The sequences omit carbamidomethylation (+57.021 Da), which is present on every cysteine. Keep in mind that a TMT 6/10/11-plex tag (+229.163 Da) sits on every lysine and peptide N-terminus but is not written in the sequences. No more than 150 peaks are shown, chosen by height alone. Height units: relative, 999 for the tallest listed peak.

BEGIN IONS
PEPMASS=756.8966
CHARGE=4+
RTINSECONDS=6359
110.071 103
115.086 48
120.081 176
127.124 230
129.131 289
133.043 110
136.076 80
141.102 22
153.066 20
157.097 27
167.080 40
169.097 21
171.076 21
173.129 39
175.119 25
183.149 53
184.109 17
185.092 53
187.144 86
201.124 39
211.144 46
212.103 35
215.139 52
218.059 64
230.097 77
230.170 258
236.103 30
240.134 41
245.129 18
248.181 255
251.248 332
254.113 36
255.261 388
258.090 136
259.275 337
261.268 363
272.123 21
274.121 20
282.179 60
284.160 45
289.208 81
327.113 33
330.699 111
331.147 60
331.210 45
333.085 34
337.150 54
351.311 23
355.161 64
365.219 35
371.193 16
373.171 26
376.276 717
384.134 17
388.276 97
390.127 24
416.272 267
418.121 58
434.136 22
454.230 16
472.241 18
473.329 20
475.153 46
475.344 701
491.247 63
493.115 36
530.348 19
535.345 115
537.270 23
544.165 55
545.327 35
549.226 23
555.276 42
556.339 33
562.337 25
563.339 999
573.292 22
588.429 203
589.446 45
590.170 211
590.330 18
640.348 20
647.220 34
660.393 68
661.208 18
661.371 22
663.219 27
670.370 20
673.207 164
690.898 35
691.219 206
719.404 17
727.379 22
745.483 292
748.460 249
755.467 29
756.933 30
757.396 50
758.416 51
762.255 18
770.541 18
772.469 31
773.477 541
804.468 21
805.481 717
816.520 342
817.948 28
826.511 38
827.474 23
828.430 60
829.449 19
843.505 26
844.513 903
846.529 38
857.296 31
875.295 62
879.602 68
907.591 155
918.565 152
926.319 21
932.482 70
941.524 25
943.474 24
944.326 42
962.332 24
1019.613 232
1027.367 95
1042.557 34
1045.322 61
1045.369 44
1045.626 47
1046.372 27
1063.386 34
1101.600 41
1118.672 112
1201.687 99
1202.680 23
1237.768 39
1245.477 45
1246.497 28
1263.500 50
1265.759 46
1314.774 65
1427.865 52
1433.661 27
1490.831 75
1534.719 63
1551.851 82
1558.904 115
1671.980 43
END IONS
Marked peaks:
376.276 → y1 +K
475.344 → y2 +V
588.429 → y3 +L
748.460 → y4 +C
805.481 → y5 +G
918.565 → y6 +L
1019.613 → y7 +T
1118.672 → y8 +V
416.272 → b2 +SV
563.339 → b3 +F
660.393 → b4 +P
773.477 → b5 +L
844.513 → b6 +A
1101.600 → b8 +PC
1534.719 → b12
545.327 → b3-H2O
826.511 → b6-H2O
289.208 → a1
388.276 → a2
535.345 → a3
745.483 → a5
816.520 → a6
141.102 → AP-CO internal
157.097 → PS-CO internal
167.080 → PS-H2O internal
169.097 → AP internal
173.129 → TV-CO internal
183.149 → PL-CO internal
185.092 → PS internal
187.144 → TL-CO internal
201.124 → TV internal
211.144 → PL internal
215.139 → TL internal
218.059 → CG internal
230.097 → PC-CO internal
245.129 → FP internal
254.113 → PSS-H2O internal
258.090 → PC internal
272.123 → PSS internal
274.121 → CL internal
333.085 → CGD internal
373.171 → TPSS internal
418.121 → PCC internal
434.136 → CGDT internal
472.241 → PSSTV internal
493.115 → CCGD internal
573.292 → PSSTVT internal
590.170 → PCCGD internal
691.219 → PCCGDT internal
120.081 → imm. F
133.043 → imm. C(cam)
230.170 → whole tag
127.124 → reporter
129.131 → reporter
First choice: SVFPLAPCCGDTPSSTVTLGCLVK
Confidence in the match: 0.99
Lower-ranked matches: none in contention
PTMs: only the fixed ones | Chemical formula: C126[13C]8H220N30[15N]2O40S3 | Calculated monoisotopic mass: 3023.5536 Da | Error: +1.2 ppm | Explained intensity: 63% | Cleavages seen: 15 of 23 | Measured neutral mass: 3023.557 Da | Stretches of unproven order: S1-V2, P7-C8, C9-T12, P13-T16

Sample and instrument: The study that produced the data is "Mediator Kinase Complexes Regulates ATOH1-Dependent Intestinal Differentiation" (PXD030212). Sample source (organism): Mus musculus. Recorded for this sample: material: small intestinal organoids. Digestion protease: trypsin. Acquisition was done on Orbitrap Exploris 480.